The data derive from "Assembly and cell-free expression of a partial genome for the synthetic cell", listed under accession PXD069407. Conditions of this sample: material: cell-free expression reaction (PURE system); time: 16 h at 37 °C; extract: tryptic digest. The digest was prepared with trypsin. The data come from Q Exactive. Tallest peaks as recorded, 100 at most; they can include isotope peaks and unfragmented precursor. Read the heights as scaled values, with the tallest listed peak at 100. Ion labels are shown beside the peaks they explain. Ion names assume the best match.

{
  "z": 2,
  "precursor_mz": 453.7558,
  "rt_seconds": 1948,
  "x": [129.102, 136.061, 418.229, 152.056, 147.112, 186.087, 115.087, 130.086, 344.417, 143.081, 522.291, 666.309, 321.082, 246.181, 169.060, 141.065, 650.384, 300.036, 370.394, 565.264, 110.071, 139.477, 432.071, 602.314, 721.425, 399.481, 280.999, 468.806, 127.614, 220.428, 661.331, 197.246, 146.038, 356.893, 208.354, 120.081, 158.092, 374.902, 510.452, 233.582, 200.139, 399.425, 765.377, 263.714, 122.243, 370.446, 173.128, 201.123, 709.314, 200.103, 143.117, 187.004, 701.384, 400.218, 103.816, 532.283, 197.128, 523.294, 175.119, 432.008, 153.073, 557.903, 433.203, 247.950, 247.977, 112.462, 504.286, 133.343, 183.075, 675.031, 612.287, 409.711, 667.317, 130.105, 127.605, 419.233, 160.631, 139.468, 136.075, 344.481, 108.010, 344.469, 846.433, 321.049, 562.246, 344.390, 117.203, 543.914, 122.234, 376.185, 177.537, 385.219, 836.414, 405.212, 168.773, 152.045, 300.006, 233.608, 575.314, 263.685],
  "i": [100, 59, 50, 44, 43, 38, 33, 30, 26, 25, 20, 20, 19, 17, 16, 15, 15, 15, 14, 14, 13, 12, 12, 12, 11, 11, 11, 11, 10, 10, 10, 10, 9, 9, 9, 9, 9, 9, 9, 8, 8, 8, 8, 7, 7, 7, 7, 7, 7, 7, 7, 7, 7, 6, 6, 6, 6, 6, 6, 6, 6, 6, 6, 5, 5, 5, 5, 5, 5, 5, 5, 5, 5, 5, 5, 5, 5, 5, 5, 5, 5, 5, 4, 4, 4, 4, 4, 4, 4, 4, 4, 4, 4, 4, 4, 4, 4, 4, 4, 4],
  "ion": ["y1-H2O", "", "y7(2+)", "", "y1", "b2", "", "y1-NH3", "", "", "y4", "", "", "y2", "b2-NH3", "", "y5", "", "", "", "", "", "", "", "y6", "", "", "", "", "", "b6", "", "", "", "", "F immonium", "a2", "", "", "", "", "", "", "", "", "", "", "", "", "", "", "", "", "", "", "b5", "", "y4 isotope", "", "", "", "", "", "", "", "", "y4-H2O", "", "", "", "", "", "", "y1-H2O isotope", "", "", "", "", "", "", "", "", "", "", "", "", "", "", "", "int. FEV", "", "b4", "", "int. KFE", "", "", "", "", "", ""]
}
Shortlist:
1) ANAKFEVK | 0.99
Calculated monoisotopic mass: 905.4971 Da
Precursor mass error: -0.0 ppm
Protein match: Large ribosomal subunit protein uL10 (rplJ, P0A7J5)
Protein positions: 102-109
Precursor neutral mass: 905.497 Da
Order taken from the database: none
Probable second peptide in the scan: AAVTM[Oxidation]PSSK, charge 2, m/z 454.23; its peaks: 143.08 b2; 565.26 y5; 666.31 y6; 765.38 y7; 836.41 y8